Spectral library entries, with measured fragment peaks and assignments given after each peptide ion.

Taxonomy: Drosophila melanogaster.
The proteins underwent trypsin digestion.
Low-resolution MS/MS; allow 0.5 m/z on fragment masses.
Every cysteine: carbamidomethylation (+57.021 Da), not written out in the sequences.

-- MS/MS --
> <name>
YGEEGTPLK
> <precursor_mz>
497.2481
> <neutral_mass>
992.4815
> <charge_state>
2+
{185.14, 4}
{193.09, 6} [a2]
{213.13, 4}
{217.05, 4}
{221.02, 32} [b2]
{222.05, 3}
{259.13, 5}
{285.97, 4}
{316.10, 5}
{322.12, 6} [a3]
{350.09, 26} [b3]
{351.15, 4} [b3 13C]
{357.19, 61} [y3]
{358.20, 10} [y3 13C]
{369.23, 4}
{387.27, 5}
{399.09, 7}
{416.01, 4}
{432.87, 3}
{434.14, 4}
{444.26, 4}
{451.17, 5} [a4]
{452.38, 4}
{458.34, 21} [y4]
{459.29, 6} [y4 13C]
{461.22, 8}
{462.18, 4}
{474.35, 5}
{478.17, 4}
{479.19, 53} [b4]
{480.13, 15} [b4 13C]
{484.76, 6}
{485.54, 5}
{487.52, 4}
{488.35, 100} [precursor-H2O++]
{489.24, 5}
{515.25, 62} [y5]
{516.25, 14} [y5 13C]
{531.85, 4}
{536.19, 4} [b5]
{588.87, 4}
{601.20, 5}
{619.19, 22} [b6-H2O]
{620.26, 7} [b6-H2O 13C]
{626.39, 5}
{631.00, 3}
{637.16, 12} [b6]
{638.18, 5} [b6 13C]
{639.37, 84}
{640.34, 4}
{644.31, 75} [y6]
{645.30, 20} [y6 13C]
{650.66, 3}
{651.50, 5}
{700.29, 4}
{755.41, 6} [y7-H2O]
{773.33, 62} [y7]
{774.30, 19} [y7 13C]
{812.33, 6} [y8-H2O]
{829.24, 7} [b8-H2O]
{830.34, 61} [y8]
{831.33, 21} [y8 13C]
{847.25, 11} [b8]
{848.26, 5} [b8 13C]
Est. probability: 99%

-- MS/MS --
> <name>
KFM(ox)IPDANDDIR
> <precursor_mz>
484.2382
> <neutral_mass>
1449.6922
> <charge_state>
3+
{213.07, 7}
{254.68, 6}
{284.18, 7}
{288.21, 18} [y2]
{299.60, 5}
{316.71, 19} [y5++]
{343.59, 9}
{352.15, 14} [y6++]
{374.82, 14} [b6++]
{380.24, 9}
{385.33, 5} [y3-H2O]
{389.96, 5}
{391.37, 17}
{396.28, 5}
{398.27, 5}
{403.26, 24} [y3]
{410.31, 30} [b7++]
{423.23, 17} [b3]
{425.32, 11}
{431.48, 8}
{435.52, 8}
{439.27, 5}
{440.58, 13}
{444.93, 5}
{449.48, 35}
{450.29, 13}
{456.31, 11}
{457.35, 7}
{458.35, 87} [y8++]
{459.40, 7}
{462.95, 12}
{465.25, 8}
{466.51, 33}
{467.36, 40} [b8++]
{468.33, 5}
{471.59, 6}
{472.68, 74}
{474.12, 5}
{474.95, 23}
{475.81, 10}
{506.40, 9}
{513.32, 5}
{514.96, 16} [y9++]
{515.96, 11}
{518.27, 58} [y4]
{519.25, 12}
{524.93, 14} [b9++]
{536.33, 100} [b4]
{537.32, 24} [b4 13C]
{573.64, 9}
{578.48, 7}
{582.60, 8} [b10++]
{615.29, 9} [y5-NH3 or b5-H2O]
{621.59, 6}
{628.26, 5}
{632.32, 40} [y5]
{633.42, 11}
{686.41, 7}
{703.31, 7} [y6]
{748.36, 28} [b6]
{749.43, 11} [b6 13C]
{801.35, 5}
{819.41, 15} [b7]
{820.53, 6} [b7 13C]
Est. probability: 99%